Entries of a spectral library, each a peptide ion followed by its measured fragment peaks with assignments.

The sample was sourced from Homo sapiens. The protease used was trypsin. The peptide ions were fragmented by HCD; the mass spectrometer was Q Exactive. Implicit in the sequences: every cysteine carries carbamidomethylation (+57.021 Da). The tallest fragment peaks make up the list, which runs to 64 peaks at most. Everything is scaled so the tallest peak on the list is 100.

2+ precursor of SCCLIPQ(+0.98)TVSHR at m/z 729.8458
m/z 129.10 intensité 1;
m/z 133.04 intensité 7 imm. C(cam);
m/z 136.08 intensité 2;
m/z 175.12 intensité 7 y1;
m/z 213.03 intensité 2;
m/z 220.07 intensité 1 a2;
m/z 226.08 intensité 4;
m/z 246.13 intensité 6 internal CL-CO;
m/z 248.07 intensité 10 b2;
m/z 265.10 intensité 2;
m/z 274.12 intensité 6 internal CL;
m/z 299.17 intensité 2;
m/z 312.18 intensité 2 y2;
m/z 317.09 intensité 21;
m/z 321.07 intensité 2 internal CC;
m/z 343.14 intensité 2;
m/z 359.21 intensité 1;
m/z 370.21 intensité 2;
m/z 371.14 intensité 2;
m/z 380.10 intensité 1 a3;
m/z 382.18 intensité 1 y3-NH3;
m/z 387.21 intensité 3 internal CLI;
m/z 399.21 intensité 3 y3;
m/z 402.18 intensité 3;
m/z 408.10 intensité 23 b3;
m/z 412.16 intensité 2;
m/z 413.21 intensité 1 y7^2;
m/z 430.18 intensité 18;
m/z 434.15 intensité 2 internal CCL;
m/z 453.25 intensité 2;
m/z 476.16 intensité 1;
m/z 493.19 intensité 5 a4;
m/z 498.29 intensité 1;
m/z 503.17 intensité 2 b4-H2O;
m/z 521.19 intensité 14 b4;
m/z 599.33 intensité 7 y5;
m/z 606.27 intensité 2 a5;
m/z 634.27 intensité 2 b5;
m/z 669.32 intensité 1;
m/z 687.44 intensité 1;
m/z 765.39 intensité 2;
m/z 807.41 intensité 3 y7-H2O;
m/z 808.40 intensité 6 y7-NH3;
m/z 825.42 intensité 100 y7;
m/z 921.47 intensité 1;
m/z 938.51 intensité 14 y8;
m/z 1051.59 intensité 7 y9;
m/z 1211.62 intensité 7 y10
Confidence: almost certain

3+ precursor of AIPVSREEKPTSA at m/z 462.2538
m/z 129.10 intensité 15;
m/z 136.08 intensité 4;
m/z 157.13 intensité 72 a2;
m/z 169.13 intensité 28 internal PV-CO;
m/z 171.11 intensité 7 internal PT-CO;
m/z 173.13 intensité 4;
m/z 175.12 intensité 13;
m/z 177.09 intensité 7 y2;
m/z 181.10 intensité 4 internal PT-H2O;
m/z 185.13 intensité 14 b2;
m/z 185.17 intensité 3;
m/z 197.13 intensité 7 internal PV;
m/z 199.11 intensité 10 internal PT;
m/z 199.18 intensité 5;
m/z 243.10 intensité 7;
m/z 266.13 intensité 5;
m/z 278.14 intensité 4 y3;
m/z 313.69 intensité 4;
m/z 345.22 intensité 7;
m/z 357.18 intensité 4 y4-H2O;
m/z 359.03 intensité 7;
m/z 359.19 intensité 4;
m/z 375.19 intensité 26 y4;
m/z 377.20 intensité 6;
m/z 394.88 intensité 5;
m/z 400.88 intensité 53 y11^3;
m/z 413.73 intensité 6;
m/z 460.25 intensité 10;
m/z 464.25 intensité 4;
m/z 466.21 intensité 4;
m/z 498.27 intensité 6;
m/z 502.76 intensité 33 y9^2;
m/z 504.27 intensité 4;
m/z 512.78 intensité 8;
m/z 516.77 intensité 4;
m/z 543.28 intensité 6 y10-H2O^2;
m/z 547.29 intensité 4;
m/z 547.79 intensité 4;
m/z 552.29 intensité 48 y10^2;
m/z 556.29 intensité 9;
m/z 565.30 intensité 10;
m/z 569.30 intensité 9 internal PVSRE;
m/z 571.29 intensité 7;
m/z 582.81 intensité 4;
m/z 588.31 intensité 11;
m/z 591.81 intensité 9 y11-H2O^2;
m/z 592.31 intensité 9 y11-NH3^2;
m/z 595.25 intensité 15;
m/z 600.82 intensité 100 y11^2;
m/z 626.37 intensité 4;
m/z 630.32 intensité 6;
m/z 659.35 intensité 9;
m/z 682.39 intensité 16;
m/z 697.41 intensité 6;
m/z 698.35 intensité 9 internal PVSREE;
m/z 712.31 intensité 6;
m/z 715.38 intensité 11;
m/z 726.29 intensité 4;
m/z 729.39 intensité 7;
m/z 795.47 intensité 4;
m/z 826.44 intensité 40;
m/z 828.43 intensité 5;
m/z 909.48 intensité 4;
m/z 1004.50 intensité 5 y9
Confidence: almost certain

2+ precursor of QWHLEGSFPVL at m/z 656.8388
m/z 125.07 intensité 7;
m/z 129.10 intensité 21;
m/z 130.07 intensité 8;
m/z 136.08 intensité 13;
m/z 147.11 intensité 11;
m/z 157.13 intensité 8;
m/z 159.09 intensité 20 imm. W;
m/z 169.13 intensité 100 internal PV-CO;
m/z 173.13 intensité 13;
m/z 175.12 intensité 19;
m/z 183.15 intensité 7;
m/z 187.14 intensité 11;
m/z 197.13 intensité 81 internal PV;
m/z 201.12 intensité 10;
m/z 215.14 intensité 10;
m/z 226.12 intensité 6;
m/z 231.17 intensité 15 y2;
m/z 233.16 intensité 7;
m/z 251.15 intensité 12 internal HL;
m/z 256.15 intensité 12;
m/z 284.14 intensité 8;
m/z 310.21 intensité 6 y3-H2O;
m/z 322.19 intensité 14;
m/z 328.22 intensité 59 y3;
m/z 410.69 intensité 8 b7-H2O^2;
m/z 434.19 intensité 14 b3-H2O;
m/z 435.18 intensité 23 b3-NH3;
m/z 452.20 intensité 34 b3;
m/z 468.22 intensité 7;
m/z 470.23 intensité 16;
m/z 479.23 intensité 14;
m/z 484.23 intensité 8 b8-H2O^2;
m/z 493.23 intensité 7 b8^2;
m/z 506.24 intensité 7;
m/z 518.75 intensité 7;
m/z 524.25 intensité 8;
m/z 527.76 intensité 10;
m/z 541.75 intensité 7 b9^2;
m/z 547.28 intensité 14 b4-H2O;
m/z 548.26 intensité 18 b4-NH3;
m/z 565.29 intensité 21 b4;
m/z 577.79 intensité 10;
m/z 643.32 intensité 9;
m/z 653.30 intensité 9;
m/z 671.31 intensité 11;
m/z 734.33 intensité 10 b6-NH3;
m/z 751.35 intensité 9 b6;
m/z 802.36 intensité 10;
m/z 803.35 intensité 20;
m/z 820.38 intensité 28 b7-H2O;
m/z 821.36 intensité 24 b7-NH3;
m/z 832.43 intensité 13;
m/z 838.38 intensité 26 b7;
m/z 857.39 intensité 7;
m/z 870.44 intensité 10;
m/z 871.44 intensité 17;
m/z 939.45 intensité 17;
m/z 949.43 intensité 13;
m/z 950.42 intensité 23;
m/z 957.46 intensité 18 a8;
m/z 967.44 intensité 56 b8-H2O;
m/z 969.43 intensité 11;
m/z 985.45 intensité 79 b8;
m/z 1057.51 intensité 15
Confidence: almost certain

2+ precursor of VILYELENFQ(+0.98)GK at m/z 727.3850
m/z 129.10 intensité 8 y1-H2O;
m/z 130.09 intensité 4 y1-NH3;
m/z 136.08 intensité 26 imm. Y;
m/z 147.11 intensité 6 y1;
m/z 159.09 intensité 7;
m/z 169.13 intensité 3;
m/z 173.13 intensité 3;
m/z 175.12 intensité 8;
m/z 185.17 intensité 100 a2;
m/z 186.12 intensité 3 y2-H2O;
m/z 187.11 intensité 3 y2-NH3;
m/z 197.13 intensité 4;
m/z 199.18 intensité 5 internal IL-CO;
m/z 201.12 intensité 8;
m/z 204.14 intensité 16 y2;
m/z 213.16 intensité 87 b2;
m/z 215.14 intensité 5 internal EL-CO;
m/z 225.12 intensité 3 internal EL-H2O;
m/z 227.18 intensité 4 internal IL;
m/z 229.12 intensité 3;
m/z 229.16 intensité 4;
m/z 233.13 intensité 3;
m/z 243.13 intensité 6 internal EL;
m/z 244.09 intensité 5 internal EN;
m/z 249.16 intensité 30 internal LY-CO;
m/z 262.12 intensité 4 internal NF;
m/z 265.12 intensité 5 internal YE-CO;
m/z 277.12 intensité 3 internal FQ(+0.98);
m/z 277.16 intensité 14 internal LY;
m/z 293.11 intensité 12 internal YE;
m/z 315.17 intensité 12 y3-H2O;
m/z 326.25 intensité 15 b3;
m/z 333.18 intensité 10 y3;
m/z 357.18 intensité 4 internal LEN;
m/z 373.15 intensité 3 internal ENF-H2O;
m/z 376.16 intensité 7;
m/z 387.27 intensité 3;
m/z 391.16 intensité 6 internal ENF;
m/z 406.20 intensité 16 internal LYE;
m/z 480.25 intensité 18 y4;
m/z 519.29 intensité 4;
m/z 535.24 intensité 3 internal YELE;
m/z 577.26 intensité 6 y5-NH3;
m/z 594.29 intensité 24 y5;
m/z 615.28 intensité 3;
m/z 633.29 intensité 5;
m/z 705.32 intensité 5 y6-H2O;
m/z 714.38 intensité 5;
m/z 723.33 intensité 19 y6;
m/z 778.37 intensité 3;
m/z 796.36 intensité 3;
m/z 836.42 intensité 32 y7;
m/z 900.46 intensité 10;
m/z 901.45 intensité 4;
m/z 947.45 intensité 8 y8-H2O;
m/z 952.41 intensité 3;
m/z 964.45 intensité 4;
m/z 965.46 intensité 35 y8;
m/z 1013.55 intensité 4;
m/z 1077.54 intensité 4;
m/z 1111.51 intensité 3;
m/z 1128.52 intensité 38 y9;
m/z 1224.60 intensité 3;
m/z 1241.61 intensité 34 y10
Confidence: almost certain